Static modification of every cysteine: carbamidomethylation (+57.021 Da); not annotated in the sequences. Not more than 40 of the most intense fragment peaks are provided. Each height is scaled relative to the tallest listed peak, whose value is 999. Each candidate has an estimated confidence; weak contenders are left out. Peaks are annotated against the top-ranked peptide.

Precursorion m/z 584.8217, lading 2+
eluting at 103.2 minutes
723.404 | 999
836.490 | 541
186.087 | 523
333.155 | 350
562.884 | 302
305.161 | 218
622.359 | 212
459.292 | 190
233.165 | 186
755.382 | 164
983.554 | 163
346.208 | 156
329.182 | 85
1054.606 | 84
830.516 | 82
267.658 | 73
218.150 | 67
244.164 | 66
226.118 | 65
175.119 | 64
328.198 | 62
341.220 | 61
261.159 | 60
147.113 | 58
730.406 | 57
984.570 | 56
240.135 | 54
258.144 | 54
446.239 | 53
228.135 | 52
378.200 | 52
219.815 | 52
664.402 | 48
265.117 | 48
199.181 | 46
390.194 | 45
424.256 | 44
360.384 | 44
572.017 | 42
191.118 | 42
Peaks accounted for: 147.113 [y1]; 186.087 [b2]; 218.150 [y2]; 233.165 [int FI-28]; 261.159 [int FI]; 265.117 [int TY]; 305.161 [a3]; 328.198 [y3-18]; 329.182 [y3-17]; 333.155 [b3]; 346.208 [y3]; 378.200 [int ITY]; 446.239 [b4]; 459.292 [y4]; 622.359 [y5]; 723.404 [y6]; 836.490 [y7]; 983.554 [y8]
Call: [+43.0058]-AAFITYLQAK
Est. probability: 99%
Other contenders: none in contention
Explained intensity: 72%
Bond coverage: 8 of 9
Protein match: Msx2-interacting protein (SPEN, Q96T58)
Location: 3597-3606
Observed mass: 1167.629 Da
Stretches of unproven order: A1-A2

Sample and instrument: Species: Homo sapiens. Enzyme used for proteolysis: trypsin. Spectra were acquired by HCD fragmentation.